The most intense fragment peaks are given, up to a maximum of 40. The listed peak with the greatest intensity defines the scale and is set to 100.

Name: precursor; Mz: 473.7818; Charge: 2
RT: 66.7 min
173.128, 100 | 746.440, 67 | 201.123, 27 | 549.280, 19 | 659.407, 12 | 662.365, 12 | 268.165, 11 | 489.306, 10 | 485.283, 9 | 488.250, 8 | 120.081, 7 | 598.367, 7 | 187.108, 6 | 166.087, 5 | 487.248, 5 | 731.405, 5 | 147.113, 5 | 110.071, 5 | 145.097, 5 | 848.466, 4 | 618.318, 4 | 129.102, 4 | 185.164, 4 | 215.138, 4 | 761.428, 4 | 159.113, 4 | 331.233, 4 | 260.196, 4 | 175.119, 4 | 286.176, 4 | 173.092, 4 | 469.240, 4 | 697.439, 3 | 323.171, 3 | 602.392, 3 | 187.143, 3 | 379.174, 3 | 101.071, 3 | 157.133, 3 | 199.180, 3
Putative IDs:
1) SLSGISAALK - 99%
Chemical formula: C41H75N11O14
Calculated monoisotopic mass: 945.5495 Da
Mass error: -0.5 ppm
Residues the ladder does not order: S1-L2, S6-A7
Identified fragments:
173.128, 100 <a2> | 746.440, 67 <y8> | 201.123, 27 <b2> | 549.280, 19 <?> | 659.407, 12 <y7> | 662.365, 12 <?> | 268.165, 11 <?> | 489.306, 10 <y5> | 485.283, 9 <?> | 488.250, 8 <?> | 120.081, 7 <?> | 598.367, 7 <?> | 187.108, 6 <?> | 166.087, 5 <?> | 487.248, 5 <?> | 731.405, 5 <?> | 147.113, 5 <y1> | 110.071, 5 <?> | 145.097, 5 <?> | 848.466, 4 <?> | 618.318, 4 <?> | 129.102, 4 <y1-H2O> | 185.164, 4 <?> | 215.138, 4 <?> | 761.428, 4 <?> | 159.113, 4 <?> | 331.233, 4 <y3> | 260.196, 4 <y2> | 175.119, 4 <?> | 286.176, 4 <?> | 173.092, 4 <?> | 469.240, 4 <?> | 697.439, 3 <?> | 323.171, 3 <?> | 602.392, 3 <y6> | 187.143, 3 <?> | 379.174, 3 <?> | 101.071, 3 <?> | 157.133, 3 <?> | 199.180, 3 <?>

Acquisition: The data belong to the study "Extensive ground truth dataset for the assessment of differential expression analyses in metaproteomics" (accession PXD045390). The proteins underwent trypsin digestion. Recorded with HCD fragmentation (instrument: Orbitrap Exploris 480).